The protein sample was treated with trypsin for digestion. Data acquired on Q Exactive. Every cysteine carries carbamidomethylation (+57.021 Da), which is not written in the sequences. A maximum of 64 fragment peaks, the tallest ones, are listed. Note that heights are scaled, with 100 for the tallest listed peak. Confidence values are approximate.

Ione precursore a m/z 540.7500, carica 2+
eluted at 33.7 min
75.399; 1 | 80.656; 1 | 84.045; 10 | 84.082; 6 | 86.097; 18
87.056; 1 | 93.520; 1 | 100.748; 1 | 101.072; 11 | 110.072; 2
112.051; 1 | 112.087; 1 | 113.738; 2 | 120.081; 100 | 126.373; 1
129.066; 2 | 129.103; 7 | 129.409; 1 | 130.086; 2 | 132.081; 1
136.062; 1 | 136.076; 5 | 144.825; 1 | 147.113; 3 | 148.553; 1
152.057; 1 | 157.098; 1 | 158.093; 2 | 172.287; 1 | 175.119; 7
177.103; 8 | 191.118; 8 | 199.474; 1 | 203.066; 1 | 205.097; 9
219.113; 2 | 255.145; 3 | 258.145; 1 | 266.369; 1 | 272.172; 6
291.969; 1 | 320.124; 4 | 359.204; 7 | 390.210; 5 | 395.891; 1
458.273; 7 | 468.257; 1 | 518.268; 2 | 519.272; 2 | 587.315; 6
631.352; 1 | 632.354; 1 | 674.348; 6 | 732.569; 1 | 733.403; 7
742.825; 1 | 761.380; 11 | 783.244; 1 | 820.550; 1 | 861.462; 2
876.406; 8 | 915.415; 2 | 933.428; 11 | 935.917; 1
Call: unidentified